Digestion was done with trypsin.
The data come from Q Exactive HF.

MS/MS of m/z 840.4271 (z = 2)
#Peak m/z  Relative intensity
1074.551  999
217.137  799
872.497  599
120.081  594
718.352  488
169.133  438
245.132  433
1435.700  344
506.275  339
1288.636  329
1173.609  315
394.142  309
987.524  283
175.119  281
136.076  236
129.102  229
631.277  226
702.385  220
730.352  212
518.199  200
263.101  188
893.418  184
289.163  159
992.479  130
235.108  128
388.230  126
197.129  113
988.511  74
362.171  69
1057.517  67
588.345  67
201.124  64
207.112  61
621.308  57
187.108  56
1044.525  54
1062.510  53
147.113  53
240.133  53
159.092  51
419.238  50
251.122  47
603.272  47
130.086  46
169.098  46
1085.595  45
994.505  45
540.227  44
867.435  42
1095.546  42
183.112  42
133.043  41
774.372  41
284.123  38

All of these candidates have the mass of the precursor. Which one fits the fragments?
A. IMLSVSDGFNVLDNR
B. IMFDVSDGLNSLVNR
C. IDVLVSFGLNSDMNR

Answer: B
b and y ions with a match: 5 for A, 13 for B and 2 for C.

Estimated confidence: firm
Ions assigned: 175.119 y1; 289.163 y2; 388.230 y3; 588.345 y5; 702.385 y6; 872.497 y8; 987.524 y9; 1074.551 y10; 1173.609 y11; 1288.636 y12; 1435.700 y13; 718.352 y13²⁺; 245.132 b2; 1057.517 y10-NH3; 217.137 a2; 169.098 int VS-H2O; 183.112 int SL-H2O; 187.108 int VS; 201.124 int SL; 235.108 int FD-CO; 263.101 int FD; 362.171 int FDV; 394.142 int MFD; 120.081 immonium F